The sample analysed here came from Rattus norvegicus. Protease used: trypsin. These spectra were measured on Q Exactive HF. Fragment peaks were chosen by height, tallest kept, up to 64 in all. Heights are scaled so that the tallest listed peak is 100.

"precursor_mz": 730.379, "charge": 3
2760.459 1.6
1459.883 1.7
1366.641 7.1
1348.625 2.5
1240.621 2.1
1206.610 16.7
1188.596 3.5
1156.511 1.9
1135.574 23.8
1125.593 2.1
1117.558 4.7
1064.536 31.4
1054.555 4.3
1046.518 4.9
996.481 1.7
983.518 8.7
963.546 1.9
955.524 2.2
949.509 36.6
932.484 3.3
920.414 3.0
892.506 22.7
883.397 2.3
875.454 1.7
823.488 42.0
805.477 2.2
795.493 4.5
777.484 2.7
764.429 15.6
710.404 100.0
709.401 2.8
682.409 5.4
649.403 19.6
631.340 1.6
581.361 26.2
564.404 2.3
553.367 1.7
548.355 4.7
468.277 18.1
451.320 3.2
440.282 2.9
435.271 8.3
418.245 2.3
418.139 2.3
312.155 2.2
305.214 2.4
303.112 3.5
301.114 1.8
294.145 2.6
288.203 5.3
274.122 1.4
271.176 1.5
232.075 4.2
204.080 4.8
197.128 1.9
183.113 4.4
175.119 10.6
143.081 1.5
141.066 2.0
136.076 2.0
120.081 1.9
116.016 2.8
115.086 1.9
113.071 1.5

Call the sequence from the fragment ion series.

With m/z 730.379 and charge 3+, the precursor has a neutral mass of 2188.115 Da.

y series read C-terminus first; origin at water plus a proton (19.018):
y1 175.119: +156.101 = R
y2 288.203: +113.084 = L/I
y3 435.271: +147.068 = F
y4 548.355: +113.084 = L/I
y5 649.403: +101.048 = T
y6 764.429: +115.026 = D
y8 949.509: +185.080 = possibly A + N, or G + Q
y9 1064.536: +115.027 = D
y10 1135.574: +71.038 = A
y11 1206.610: +71.036 = A
y12 1366.641: +160.031 = C(+57.02)
MH+ minus the last y ion: 822.48 = residues not identified by this step

b series, N-terminal end first, starting from the mass of a proton (1.007):
b1 468.277: +467.270 = Y with the terminal +304.21
b2 581.361: +113.084 = L/I
b3 710.404: +129.043 = E
b4 823.488: +113.084 = L/I
b5 983.518: +160.030 = C(+57.02)
b6 1054.555: +71.037 = A
b7 1125.593: +71.038 = A
b8 1240.621: +115.028 = D

Combined: [TMTpro]-YLELC[Carbamidomethyl]AAD(185.080 Da)DTLFLR. These steps give only the mass of each gap. I and L are not distinguished.

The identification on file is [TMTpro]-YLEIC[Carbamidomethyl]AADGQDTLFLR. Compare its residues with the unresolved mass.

GQ accounts for the 185.080 gap (calc. 185.080).
The whole peptide comes to 2188.116 Da, against 2188.115 measured.

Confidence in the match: 99%
Ion assignments: {"internal AA-CO": 115.086, "Imm-F": 120.081, "Imm-Y": 136.076, "internal AA": 143.081, "y1": 175.119, "internal C[Carbamidomethyl]A-CO": 204.080, "internal C[Carbamidomethyl]A": 232.075, "y2-NH3": 271.176, "internal IC[Carbamidomethyl]": 274.122, "y2": 288.203, "internal DGQ": 301.114, "internal C[Carbamidomethyl]AA": 303.112, "tag ion": 305.214, "internal C[Carbamidomethyl]AAD": 418.139, "y3-NH3": 418.245, "y3": 435.271, "a1": 440.282, "b1": 468.277, "y4": 548.355, "a2": 553.367, "b2": 581.361, "y5": 649.403, "a3": 682.409, "b3": 710.404, "y6": 764.429, "a4": 795.493, "b4-H2O": 805.477, "b4": 823.488, "y7-NH3": 875.454, "y8-NH3": 932.484, "y8": 949.509, "a5": 955.524, "b5": 983.518, "y9-H2O": 1046.518, "b6": 1054.555, "y9": 1064.536, "y10-H2O": 1117.558, "b7": 1125.593, "y10": 1135.574, "y11-H2O": 1188.596, "y11": 1206.610, "b8": 1240.621, "y12-H2O": 1348.625, "y12": 1366.641}
Another precursor seems to contribute: [TMTpro]-YYC[Carbamidomethyl]ELC[Carbamidomethyl]LDDMLYAR (3+, m/z 730.34): b2 631.340, y7 883.397, b4 920.414, y8 996.481, y9 1156.511